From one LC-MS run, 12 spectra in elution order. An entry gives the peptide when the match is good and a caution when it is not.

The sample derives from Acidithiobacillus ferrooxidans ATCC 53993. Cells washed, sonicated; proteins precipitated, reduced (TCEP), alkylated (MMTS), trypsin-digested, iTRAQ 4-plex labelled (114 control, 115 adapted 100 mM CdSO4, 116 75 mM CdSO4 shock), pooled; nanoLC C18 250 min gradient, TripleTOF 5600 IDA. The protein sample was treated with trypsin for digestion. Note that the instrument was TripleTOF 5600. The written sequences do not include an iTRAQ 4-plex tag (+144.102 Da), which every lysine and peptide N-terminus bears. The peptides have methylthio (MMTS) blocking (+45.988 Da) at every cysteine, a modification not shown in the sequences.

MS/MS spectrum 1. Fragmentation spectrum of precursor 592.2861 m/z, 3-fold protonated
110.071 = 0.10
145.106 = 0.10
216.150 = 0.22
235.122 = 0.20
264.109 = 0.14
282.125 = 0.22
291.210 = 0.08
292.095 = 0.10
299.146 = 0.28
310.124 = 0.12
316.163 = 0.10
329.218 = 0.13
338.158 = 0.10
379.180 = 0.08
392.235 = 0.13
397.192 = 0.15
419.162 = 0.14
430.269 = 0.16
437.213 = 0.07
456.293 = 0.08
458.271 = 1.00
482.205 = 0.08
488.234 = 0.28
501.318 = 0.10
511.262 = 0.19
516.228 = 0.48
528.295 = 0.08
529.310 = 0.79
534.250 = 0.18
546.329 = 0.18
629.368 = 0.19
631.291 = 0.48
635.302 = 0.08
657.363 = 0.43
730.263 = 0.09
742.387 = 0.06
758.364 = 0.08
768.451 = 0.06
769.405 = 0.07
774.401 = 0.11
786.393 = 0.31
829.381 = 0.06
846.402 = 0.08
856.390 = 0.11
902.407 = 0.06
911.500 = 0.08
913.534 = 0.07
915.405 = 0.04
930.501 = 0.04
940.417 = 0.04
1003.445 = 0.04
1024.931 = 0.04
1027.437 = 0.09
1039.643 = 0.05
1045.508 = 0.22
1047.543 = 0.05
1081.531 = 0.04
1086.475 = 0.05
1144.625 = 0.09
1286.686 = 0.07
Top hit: ALEAQESGDVPHSGHP [0.99]
Calculated mass: 1773.8404 Da | Backbone bonds with an ion: 8 of 15 | Order not shown by the fragments: L2-E3, E6-S7, G8-D9, H12-P16
Annotation: b3 458.27 | b4 529.31 | y6 631.29 | y5-H2O 516.23 | b5 657.36 | b9 1045.51 | b1 216.15 | a5 629.37 | y5 534.25 | a4 501.32 | Imm-H 110.07 | y4-H2O 379.18 | y9 902.41

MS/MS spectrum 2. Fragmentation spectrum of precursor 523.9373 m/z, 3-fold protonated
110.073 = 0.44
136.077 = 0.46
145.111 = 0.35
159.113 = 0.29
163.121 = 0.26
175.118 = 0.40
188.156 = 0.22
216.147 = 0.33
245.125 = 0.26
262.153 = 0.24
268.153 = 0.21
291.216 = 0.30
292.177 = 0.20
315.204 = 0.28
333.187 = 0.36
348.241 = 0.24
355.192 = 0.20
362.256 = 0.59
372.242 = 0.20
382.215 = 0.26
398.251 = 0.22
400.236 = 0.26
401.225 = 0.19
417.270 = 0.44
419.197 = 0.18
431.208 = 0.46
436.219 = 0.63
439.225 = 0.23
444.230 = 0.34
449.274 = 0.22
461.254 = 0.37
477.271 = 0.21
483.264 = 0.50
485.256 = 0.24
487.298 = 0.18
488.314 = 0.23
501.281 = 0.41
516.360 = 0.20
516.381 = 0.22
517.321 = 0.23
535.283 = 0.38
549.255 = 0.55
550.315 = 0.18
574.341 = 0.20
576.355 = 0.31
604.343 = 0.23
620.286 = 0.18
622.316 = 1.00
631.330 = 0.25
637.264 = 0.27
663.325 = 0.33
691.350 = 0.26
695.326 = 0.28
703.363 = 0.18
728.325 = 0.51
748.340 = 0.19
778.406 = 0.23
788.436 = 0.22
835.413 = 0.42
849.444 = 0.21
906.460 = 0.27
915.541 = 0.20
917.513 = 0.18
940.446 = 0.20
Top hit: APSTYGGGLSVSSSR [0.99]
Calculated mass: 1568.7916 Da | Backbone bonds with an ion: 11 of 14 | Order not shown by the fragments: P2-S3
Annotation: y6 622.32 | y4 436.22 | b4-H2O 483.26 | Imm-Y 136.08 | b8 835.41 | b4 501.28 | y1 175.12 | y5 535.28 | cleaved tag 145.11 | b1 216.15 | y10 906.46 | b3 400.24 | b3-H2O 382.22 | y2-NH3 245.13 | y2 262.15 | y9 849.44 | a3 372.24 | y4-NH3 419.20 | b6-H2O 703.36

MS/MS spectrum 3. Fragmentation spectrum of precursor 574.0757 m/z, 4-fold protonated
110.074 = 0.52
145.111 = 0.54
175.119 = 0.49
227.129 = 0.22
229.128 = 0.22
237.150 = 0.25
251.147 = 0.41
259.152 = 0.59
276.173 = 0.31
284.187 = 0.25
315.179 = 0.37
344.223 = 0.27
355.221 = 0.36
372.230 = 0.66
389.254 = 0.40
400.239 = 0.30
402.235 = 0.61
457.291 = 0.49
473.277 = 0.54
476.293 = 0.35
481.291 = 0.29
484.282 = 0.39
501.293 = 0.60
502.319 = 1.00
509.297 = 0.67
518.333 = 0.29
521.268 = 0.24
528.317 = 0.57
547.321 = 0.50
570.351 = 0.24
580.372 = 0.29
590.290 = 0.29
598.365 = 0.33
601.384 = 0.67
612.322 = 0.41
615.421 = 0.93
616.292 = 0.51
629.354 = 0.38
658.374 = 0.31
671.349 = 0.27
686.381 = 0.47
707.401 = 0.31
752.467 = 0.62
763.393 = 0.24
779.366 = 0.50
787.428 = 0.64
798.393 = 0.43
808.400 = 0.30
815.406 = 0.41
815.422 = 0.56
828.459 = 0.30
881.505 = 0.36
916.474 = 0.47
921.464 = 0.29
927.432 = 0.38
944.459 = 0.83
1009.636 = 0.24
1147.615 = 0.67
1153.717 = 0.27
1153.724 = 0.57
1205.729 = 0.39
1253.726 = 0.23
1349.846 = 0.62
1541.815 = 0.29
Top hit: RAEQGEEPVKEHLLLTR [0.99]
Calculated mass: 2292.2794 Da | Backbone bonds with an ion: 12 of 16 | Order not shown by the fragments: R1-E3, L15-T16
Annotation: y5 615.42 | b7 944.46 | y3-NH3 372.23 | y6 752.47 | y10 1349.85 | b3 501.29 | cleaved tag 145.11 | Imm-H 110.07 | y1 175.12 | b5 686.38 | b6-NH3 798.39 | b6 815.41 | b3++ 251.15 | b4-NH3 612.32 | y3 389.25 | b7-NH3 927.43 | b4 629.35 | b4++ 315.18 | b2-NH3 355.22 | y7 881.51 | a5 658.37 | b11 1541.82 | y8 1153.72 | b8++ 521.27

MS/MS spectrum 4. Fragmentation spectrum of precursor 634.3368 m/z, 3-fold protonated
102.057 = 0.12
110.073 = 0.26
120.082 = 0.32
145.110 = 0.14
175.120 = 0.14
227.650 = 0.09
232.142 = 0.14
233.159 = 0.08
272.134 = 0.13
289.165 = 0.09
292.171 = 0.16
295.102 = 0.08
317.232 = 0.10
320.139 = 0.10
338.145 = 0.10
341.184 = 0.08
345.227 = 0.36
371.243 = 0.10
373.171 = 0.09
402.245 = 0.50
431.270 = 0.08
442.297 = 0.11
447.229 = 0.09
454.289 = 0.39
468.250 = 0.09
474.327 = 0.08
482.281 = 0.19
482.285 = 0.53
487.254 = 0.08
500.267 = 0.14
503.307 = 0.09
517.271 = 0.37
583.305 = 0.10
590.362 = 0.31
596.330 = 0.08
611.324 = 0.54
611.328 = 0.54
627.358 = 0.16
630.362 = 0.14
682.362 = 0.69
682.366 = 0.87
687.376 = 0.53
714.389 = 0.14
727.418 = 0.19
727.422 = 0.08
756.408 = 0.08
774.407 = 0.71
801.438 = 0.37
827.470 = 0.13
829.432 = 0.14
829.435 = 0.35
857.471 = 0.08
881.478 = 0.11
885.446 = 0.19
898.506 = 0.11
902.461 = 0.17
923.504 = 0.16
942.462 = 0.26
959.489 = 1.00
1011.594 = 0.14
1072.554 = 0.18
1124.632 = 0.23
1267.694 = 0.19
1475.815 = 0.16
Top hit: SLHEAFIGQSGIDLNR [0.99]
Calculated mass: 1899.9925 Da | Backbone bonds with an ion: 15 of 15 | Order not shown by the fragments: none
Annotation: y9 959.49 | y7 774.41 | b5 682.36 | b4 611.33 | b3 482.29 | y6 687.38 | y3 402.25 | a3 454.29 | y4 517.27 | a6 801.44 | b2 345.23 | Imm-F 120.08 | Imm-H 110.07 | y9-NH3 942.46 | y8-NH3 885.45 | y10 1072.55 | y8 902.46 | y5 630.36 | b6 829.43 | b8++ 500.27 | b1 232.14 | cleaved tag 145.11 | y1 175.12 | y2-NH3 272.13 | a2 317.23 | internal HEA 338.15 | internal SGID 373.17 | y2 289.17 | y7-H2O 756.41
Probable second peptide in the scan: ILALSPAVNAR (2+, m/z 634.89): y6 627.36 | y7 714.39 | y8 827.47 | y9 898.51 | y10 1011.59

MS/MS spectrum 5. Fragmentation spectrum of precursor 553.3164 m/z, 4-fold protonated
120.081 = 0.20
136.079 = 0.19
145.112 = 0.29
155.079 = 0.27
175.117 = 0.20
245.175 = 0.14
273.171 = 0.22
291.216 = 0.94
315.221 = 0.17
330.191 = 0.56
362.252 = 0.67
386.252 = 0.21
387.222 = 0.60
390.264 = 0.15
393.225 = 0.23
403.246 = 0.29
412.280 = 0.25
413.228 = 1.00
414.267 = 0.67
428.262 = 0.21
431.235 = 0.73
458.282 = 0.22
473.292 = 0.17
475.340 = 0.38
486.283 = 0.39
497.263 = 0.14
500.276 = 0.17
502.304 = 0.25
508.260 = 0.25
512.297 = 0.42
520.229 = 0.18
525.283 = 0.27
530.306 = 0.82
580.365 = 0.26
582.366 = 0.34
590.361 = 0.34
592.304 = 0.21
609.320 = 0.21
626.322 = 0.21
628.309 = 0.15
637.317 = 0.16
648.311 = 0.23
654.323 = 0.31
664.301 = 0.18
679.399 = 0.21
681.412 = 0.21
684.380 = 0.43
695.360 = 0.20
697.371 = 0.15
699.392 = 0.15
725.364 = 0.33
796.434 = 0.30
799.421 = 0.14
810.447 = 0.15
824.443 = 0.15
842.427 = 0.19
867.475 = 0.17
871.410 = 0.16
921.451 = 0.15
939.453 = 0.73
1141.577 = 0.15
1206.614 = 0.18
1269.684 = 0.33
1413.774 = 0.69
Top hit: GAGTVPGIPGVRDEAVDLAK [0.99]
Calculated mass: 2209.2310 Da | Backbone bonds with an ion: 10 of 19 | Order not shown by the fragments: G1-A2, P6-G7, P9-V16
Annotation: b4-H2O 413.23 | y1 291.22 | b5 530.31 | b4 431.24 | y12 1413.77 | y2 362.25 | b3 330.19 | b7 684.38 | b5-H2O 512.30 | y3 475.34 | y4 590.36 | internal PGVRDE 654.32 | b2 273.17 | a2 245.18

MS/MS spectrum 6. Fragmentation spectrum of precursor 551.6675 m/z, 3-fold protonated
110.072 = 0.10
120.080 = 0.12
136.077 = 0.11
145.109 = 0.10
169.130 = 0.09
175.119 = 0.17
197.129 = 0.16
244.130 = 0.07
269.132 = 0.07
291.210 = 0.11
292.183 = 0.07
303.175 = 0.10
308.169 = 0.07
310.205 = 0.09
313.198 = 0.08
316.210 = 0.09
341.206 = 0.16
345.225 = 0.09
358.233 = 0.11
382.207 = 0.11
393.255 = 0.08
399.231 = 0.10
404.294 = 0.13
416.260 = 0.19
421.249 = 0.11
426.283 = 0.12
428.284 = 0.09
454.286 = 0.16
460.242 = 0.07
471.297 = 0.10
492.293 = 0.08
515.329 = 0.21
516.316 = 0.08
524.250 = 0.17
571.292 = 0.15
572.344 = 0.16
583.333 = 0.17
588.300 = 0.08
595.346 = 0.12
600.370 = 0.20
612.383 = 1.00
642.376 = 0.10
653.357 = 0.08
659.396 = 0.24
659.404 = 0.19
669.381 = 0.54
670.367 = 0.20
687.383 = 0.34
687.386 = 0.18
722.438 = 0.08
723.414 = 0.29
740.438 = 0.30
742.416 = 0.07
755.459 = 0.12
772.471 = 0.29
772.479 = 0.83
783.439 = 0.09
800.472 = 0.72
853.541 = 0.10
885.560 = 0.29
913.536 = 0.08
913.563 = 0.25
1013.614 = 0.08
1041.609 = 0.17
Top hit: GRLESLIQPVIQR [0.99]
Calculated mass: 1651.9855 Da | Backbone bonds with an ion: 10 of 12 | Order not shown by the fragments: G1-R2, L3-E4
Annotation: y5 612.38 | a6 772.48 | b6 800.47 | b5-H2O 669.38 | y6 740.44 | a7 885.56 | y6-NH3 723.41 | b7 913.56 | a5 659.40 | y4 515.33 | b5-NH3 670.37 | b4 600.37 | y3 416.26 | b5 687.39 | y1 175.12 | b4-NH3 583.33 | b8 1041.61 | b2-NH3 341.21 | internal PV 197.13 | b3-NH3 454.29 | y5-NH3 595.35 | b2 358.23 | y7 853.54 | cleaved tag 145.11 | y3-NH3 399.23 | y2 303.18 | b6-NH3 783.44 | a8 1013.61

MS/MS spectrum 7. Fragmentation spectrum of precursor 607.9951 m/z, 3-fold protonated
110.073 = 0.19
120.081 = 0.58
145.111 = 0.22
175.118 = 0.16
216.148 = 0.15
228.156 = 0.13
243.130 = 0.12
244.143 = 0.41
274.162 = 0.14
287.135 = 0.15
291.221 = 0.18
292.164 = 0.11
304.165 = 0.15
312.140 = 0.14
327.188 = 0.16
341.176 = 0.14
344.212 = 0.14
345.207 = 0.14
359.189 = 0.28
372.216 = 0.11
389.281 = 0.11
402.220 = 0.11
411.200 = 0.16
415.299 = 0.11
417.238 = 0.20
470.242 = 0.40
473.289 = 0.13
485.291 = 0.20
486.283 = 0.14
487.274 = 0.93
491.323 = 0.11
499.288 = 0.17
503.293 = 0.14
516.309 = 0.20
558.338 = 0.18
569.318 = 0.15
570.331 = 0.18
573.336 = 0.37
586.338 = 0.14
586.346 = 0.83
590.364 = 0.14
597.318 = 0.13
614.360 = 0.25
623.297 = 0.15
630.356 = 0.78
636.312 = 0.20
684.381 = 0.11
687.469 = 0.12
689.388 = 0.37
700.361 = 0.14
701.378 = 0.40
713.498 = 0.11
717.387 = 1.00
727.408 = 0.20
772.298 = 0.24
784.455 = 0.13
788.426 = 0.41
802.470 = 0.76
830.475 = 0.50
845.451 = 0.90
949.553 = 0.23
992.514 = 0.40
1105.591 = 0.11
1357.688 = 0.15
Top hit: RADVMLFGSAGGVIER [0.99]
Calculated mass: 1820.9689 Da | Backbone bonds with an ion: 12 of 15 | Order not shown by the fragments: R1-D3, S9-A10
Annotation: b5 717.39 | b3 487.27 | y9 845.45 | b4 586.35 | y6 630.36 | a6 802.47 | Imm-F 120.08 | b6 830.48 | b3++ 244.14 | y8 788.43 | b3-NH3 470.24 | y10 992.51 | y5 573.34 | a5 689.39 | b5++ 359.19 | cleaved tag 145.11 | y4 516.31 | y3 417.24 | y4-NH3 499.29 | y1 175.12 | b4-NH3 569.32 | y2-NH3 287.14 | y2 304.17 | b5-NH3 700.36 | y11 1105.59

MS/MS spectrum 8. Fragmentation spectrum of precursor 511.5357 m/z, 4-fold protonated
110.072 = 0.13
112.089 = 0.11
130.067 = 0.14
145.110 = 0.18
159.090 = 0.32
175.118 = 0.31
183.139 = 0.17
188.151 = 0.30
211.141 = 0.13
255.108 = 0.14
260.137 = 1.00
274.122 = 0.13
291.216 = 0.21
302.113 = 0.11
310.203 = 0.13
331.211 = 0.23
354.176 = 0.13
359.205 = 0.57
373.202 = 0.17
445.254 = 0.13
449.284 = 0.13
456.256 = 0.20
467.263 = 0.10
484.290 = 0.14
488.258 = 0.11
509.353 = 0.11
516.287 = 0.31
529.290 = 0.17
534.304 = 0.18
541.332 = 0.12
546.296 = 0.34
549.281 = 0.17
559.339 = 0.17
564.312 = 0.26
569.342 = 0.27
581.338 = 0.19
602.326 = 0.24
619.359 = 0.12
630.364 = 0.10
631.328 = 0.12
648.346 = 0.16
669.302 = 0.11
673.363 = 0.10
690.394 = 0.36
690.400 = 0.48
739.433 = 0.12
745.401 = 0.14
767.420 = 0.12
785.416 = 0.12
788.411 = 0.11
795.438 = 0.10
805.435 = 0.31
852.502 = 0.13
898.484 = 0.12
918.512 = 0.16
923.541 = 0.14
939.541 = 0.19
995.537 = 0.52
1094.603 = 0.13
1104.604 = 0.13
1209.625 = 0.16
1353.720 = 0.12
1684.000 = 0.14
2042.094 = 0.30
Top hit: DVPLVRDWLDAGKDR [0.99]
Calculated mass: 2042.1153 Da | Backbone bonds with an ion: 10 of 14 | Order not shown by the fragments: V5-D7, G12-D14
Annotation: b1 260.14 | b2 359.21 | y5 690.40 | Imm-W 159.09 | y1 175.12 | y6 805.44 | internal DAGK 516.29 | b4 569.34 | y4-NH3 602.33 | a2 331.21 | b3 456.26 | b7 939.54 | internal PLVRD 581.34 | cleaved tag 145.11 | y7 918.51 | internal LVRD 484.29 | internal GKD 445.25 | y8 1104.60 | b10 1353.72 | y4 619.36 | internal PLVRDW 767.42 | y6-NH3 788.41 | y5-NH3 673.36

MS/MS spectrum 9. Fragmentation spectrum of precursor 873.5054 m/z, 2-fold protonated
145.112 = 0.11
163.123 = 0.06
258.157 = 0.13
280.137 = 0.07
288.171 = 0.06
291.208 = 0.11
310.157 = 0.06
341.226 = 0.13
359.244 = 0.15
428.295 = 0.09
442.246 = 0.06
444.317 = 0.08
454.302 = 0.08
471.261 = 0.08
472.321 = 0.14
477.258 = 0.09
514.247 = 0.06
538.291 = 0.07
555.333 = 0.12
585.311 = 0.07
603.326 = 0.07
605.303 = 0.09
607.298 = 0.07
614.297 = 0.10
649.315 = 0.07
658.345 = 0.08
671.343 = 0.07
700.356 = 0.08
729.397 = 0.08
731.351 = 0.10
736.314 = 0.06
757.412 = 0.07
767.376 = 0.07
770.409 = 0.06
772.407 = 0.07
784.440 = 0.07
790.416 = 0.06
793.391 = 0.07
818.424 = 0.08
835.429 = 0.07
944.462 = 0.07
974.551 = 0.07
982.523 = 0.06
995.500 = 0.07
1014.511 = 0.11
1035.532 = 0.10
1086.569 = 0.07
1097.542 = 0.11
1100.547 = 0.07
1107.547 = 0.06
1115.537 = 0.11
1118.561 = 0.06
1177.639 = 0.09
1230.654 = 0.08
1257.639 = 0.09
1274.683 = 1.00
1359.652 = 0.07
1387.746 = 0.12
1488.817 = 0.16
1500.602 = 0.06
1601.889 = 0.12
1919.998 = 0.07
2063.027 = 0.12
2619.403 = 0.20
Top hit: ITIPAASINTNFALR [0.90]
Calculated mass: 1744.9958 Da | Backbone bonds with an ion: 6 of 14 | Order not shown by the fragments: A5-I8, N9-F12, A13-R15
Annotation: y12 1274.68 | y14 1488.82 | b2 359.24 | b3 472.32 | b2-H2O 341.23 | b12 1387.75 | y12-NH3 1257.64 | y11 1177.64 | y7-NH3 818.42 | y7 835.43 | y5-NH3 603.33

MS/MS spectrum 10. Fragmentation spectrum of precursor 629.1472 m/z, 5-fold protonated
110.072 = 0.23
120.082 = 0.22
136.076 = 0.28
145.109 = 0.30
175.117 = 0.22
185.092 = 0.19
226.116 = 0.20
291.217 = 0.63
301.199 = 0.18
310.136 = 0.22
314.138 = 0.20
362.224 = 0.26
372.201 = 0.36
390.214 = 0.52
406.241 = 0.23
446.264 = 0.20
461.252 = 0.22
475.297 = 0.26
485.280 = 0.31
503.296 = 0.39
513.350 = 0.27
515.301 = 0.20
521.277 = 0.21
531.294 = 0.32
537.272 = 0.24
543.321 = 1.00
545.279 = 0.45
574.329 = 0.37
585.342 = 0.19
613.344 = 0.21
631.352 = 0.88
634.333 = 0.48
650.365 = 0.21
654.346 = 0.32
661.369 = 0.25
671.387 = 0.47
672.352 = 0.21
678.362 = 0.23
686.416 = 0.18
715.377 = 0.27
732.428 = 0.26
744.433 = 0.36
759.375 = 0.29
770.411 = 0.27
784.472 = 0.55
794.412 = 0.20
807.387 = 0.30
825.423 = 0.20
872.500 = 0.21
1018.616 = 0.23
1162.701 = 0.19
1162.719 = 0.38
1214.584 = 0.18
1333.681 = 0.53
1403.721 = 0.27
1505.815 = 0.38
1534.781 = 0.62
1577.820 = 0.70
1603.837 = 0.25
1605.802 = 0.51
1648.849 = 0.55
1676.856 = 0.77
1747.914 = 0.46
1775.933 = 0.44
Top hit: ASSIAGLM[Oxidation]ITTEAMVTELPKKDDK [0.90]
Calculated mass: 3140.7160 Da | Backbone bonds with an ion: 9 of 23 | Order not shown by the fragments: A1-S3, M8-L18, P19-K21
Annotation: b6 631.35 | y1 291.22 | b3 390.21 | b4 503.30 | y6 1162.72 | b5 574.33 | b7 744.43 | b3-H2O 372.20 | b4-H2O 485.28 | cleaved tag 145.11 | a4 475.30 | y2 406.24 | y3 521.28 | b6-H2O 613.34

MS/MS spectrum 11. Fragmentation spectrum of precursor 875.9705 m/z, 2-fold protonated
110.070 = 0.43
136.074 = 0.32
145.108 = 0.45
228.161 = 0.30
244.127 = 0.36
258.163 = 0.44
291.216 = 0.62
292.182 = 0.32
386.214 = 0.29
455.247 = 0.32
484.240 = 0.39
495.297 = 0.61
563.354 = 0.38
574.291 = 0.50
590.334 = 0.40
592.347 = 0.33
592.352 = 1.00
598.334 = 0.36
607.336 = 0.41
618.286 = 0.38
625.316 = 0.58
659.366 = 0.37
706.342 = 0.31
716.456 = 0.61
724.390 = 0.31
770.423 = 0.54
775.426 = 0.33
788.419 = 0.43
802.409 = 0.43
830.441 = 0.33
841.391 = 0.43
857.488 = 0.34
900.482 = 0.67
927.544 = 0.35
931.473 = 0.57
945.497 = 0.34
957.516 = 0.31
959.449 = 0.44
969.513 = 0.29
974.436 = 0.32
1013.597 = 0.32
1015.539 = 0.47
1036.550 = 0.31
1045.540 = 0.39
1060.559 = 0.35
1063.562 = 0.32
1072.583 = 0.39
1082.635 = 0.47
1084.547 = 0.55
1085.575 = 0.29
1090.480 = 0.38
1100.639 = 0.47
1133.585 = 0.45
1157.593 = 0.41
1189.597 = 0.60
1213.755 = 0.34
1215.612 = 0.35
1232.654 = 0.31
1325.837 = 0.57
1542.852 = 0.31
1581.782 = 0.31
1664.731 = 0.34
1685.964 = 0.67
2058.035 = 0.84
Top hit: M[Oxidation]INVSGVALGMIETR [0.60]
Annotation: cleaved tag 145.11 | y11 1133.59 | y7-NH3 802.41 | b11-H2O 1215.61 | y12 1232.65 | y6 706.34 | b10-NH3 1085.58

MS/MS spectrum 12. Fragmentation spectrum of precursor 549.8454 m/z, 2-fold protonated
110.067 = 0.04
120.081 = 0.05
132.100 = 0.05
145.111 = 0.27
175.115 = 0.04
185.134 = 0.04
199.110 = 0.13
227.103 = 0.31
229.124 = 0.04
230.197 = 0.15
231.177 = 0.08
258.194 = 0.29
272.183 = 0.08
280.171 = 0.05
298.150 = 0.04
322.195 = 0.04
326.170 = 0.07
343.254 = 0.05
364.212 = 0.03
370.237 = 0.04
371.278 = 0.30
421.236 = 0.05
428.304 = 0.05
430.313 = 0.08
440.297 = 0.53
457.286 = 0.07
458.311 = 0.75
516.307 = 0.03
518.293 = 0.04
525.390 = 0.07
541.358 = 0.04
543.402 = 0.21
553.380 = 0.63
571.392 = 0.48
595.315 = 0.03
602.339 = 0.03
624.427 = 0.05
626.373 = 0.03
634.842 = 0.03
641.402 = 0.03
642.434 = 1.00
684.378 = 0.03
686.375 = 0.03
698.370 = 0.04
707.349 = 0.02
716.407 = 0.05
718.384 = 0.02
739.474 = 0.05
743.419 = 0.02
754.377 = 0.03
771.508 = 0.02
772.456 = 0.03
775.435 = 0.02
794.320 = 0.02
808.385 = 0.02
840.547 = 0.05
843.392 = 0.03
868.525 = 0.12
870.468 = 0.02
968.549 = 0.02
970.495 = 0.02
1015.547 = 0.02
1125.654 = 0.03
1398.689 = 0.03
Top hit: IISLAPEVL [0.99]
Calculated mass: 1097.6818 Da | Backbone bonds with an ion: 8 of 8 | Order not shown by the fragments: none
Annotation: b5 642.43 | b3 458.31 | b4-H2O 553.38 | b3-H2O 440.30 | b4 571.39 | internal PE 227.10 | b2 371.28 | b1 258.19 | cleaved tag 145.11 | a4 543.40 | a1 230.20 | b7 868.53 | a3 430.31 | internal PEV 326.17 | b6 739.47 | y1 132.10 | b5-H2O 624.43